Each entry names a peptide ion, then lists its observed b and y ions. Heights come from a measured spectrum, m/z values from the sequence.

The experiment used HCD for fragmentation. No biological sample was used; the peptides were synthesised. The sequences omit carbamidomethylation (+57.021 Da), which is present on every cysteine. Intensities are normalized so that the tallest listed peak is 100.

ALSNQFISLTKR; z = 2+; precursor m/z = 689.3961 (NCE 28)
175.119;16 (y1)
185.128;25 (b2)
272.160;7 (b3)
303.214;5 (y2)
386.203;7 (b4)
404.262;15 (y3)
496.798;6 (y8^2)
514.262;12 (b5)
517.346;8 (y4)
553.819;23 (y9^2)
597.336;100 (y10^2)
604.378;57 (y5)
653.878;19 (y11^2)
661.330;14 (b6)
717.462;53 (y6)
774.414;6 (b7)
864.530;65 (y7)
974.531;4 (b9)
992.589;24 (y8)
1106.632;12 (y9)
1193.664;33 (y10)

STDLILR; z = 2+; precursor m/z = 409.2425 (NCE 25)
175.119;6 (y1)
189.087;26 (b2)
288.203;14 (y2)
304.114;13 (b3)
365.727;3 (y6^2)
401.287;26 (y3)
417.198;4 (b4)
514.371;29 (y4)
629.398;100 (y5)
730.446;6 (y6)

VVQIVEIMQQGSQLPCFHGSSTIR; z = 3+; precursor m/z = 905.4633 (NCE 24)
175.119;19 (y1)
199.144;25 (b2)
327.203;100 (b3)
440.287;56 (b4)
539.355;19 (b5)
581.277;62 (y10^2)
620.336;12 (y6)
637.819;19 (y11^2)
668.398;31 (b6)
745.364;19 (y13^2)
773.875;44 (y14^2)
781.482;31 (b7)
837.904;25 (y15^2)
901.934;50 (y16^2)
912.522;12 (b8)
967.454;69 (y17^2)
1023.996;56 (y18^2)
1088.517;69 (y19^2)
1138.052;69 (y20^2)
1161.547;50 (y10)
1163.570;12 (b21^2)
1194.594;37 (y21^2)
1258.623;12 (y22^2)
1553.836;6 (b14)

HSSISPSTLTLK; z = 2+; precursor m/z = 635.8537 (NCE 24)
147.113;16 (y1)
225.098;97 (b2)
260.197;14 (y2)
312.130;13 (b3)
361.245;10 (y3)
425.214;28 (b4)
506.259;10 (b10^2)
512.246;12 (b5)
609.299;5 (b6)
759.461;19 (y7)
846.493;41 (y8)
959.577;16 (y9)
1011.511;11 (b10)
1046.609;100 (y10)
1124.595;18 (b11)
1133.641;72 (y11)

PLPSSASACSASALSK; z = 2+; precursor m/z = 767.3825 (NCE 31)
147.113;11 (y1)
211.144;40 (b2)
234.145;28 (y2)
308.197;1 (b3)
347.229;12 (y3)
395.229;2 (b4)
418.266;10 (y4)
482.261;1 (b5)
491.237;1 (y10^2)
505.298;16 (y5)
570.272;2 (y12^2)
576.335;9 (y6)
613.788;1 (y13^2)
662.314;100 (y14^2)
711.367;2 (b8)
718.856;8 (y15^2)
823.398;30 (y8)
894.435;25 (y9)
981.467;41 (y10)
1052.504;18 (y11)
1139.536;32 (y12)
1226.568;30 (y13)
1323.621;53 (y14)

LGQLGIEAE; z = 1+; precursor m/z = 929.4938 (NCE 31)
148.060;13 (y1)
171.113;26 (b2)
219.098;8 (y2)
299.171;100 (b3)
348.140;9 (y3)
412.255;19 (b4)
469.277;49 (b5)
582.361;22 (b6)
631.330;11 (y6)
711.404;6 (b7)